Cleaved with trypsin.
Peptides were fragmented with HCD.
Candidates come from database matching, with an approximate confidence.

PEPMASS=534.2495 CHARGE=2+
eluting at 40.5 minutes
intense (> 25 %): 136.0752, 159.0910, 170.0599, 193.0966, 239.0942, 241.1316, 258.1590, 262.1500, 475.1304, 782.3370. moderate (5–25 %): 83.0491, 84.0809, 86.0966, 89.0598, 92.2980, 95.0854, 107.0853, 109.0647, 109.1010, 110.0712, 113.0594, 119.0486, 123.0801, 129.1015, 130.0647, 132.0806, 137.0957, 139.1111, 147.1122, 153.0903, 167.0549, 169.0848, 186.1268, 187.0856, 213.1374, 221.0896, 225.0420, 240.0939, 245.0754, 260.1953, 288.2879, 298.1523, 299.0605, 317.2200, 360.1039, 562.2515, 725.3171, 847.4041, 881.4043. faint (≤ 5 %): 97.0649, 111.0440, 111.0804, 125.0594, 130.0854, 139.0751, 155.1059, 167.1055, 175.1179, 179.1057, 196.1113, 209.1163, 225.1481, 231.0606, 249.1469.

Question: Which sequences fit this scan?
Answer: WVGYGQDSR 0.99

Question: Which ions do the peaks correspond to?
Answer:
175.1179,y1 +R
262.1500,y2 +S
562.2515,y5 +GQD
725.3171,y6 +Y
782.3370,y7 +G
881.4043,y8 +V
258.1590,a2
136.0752,immonium Y
159.0910,immonium W

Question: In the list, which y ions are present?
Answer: y1, y2, y5, y6, y7 and y8.

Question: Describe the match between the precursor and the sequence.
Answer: The expected m/z is 534.2489, making the error +1.2 ppm.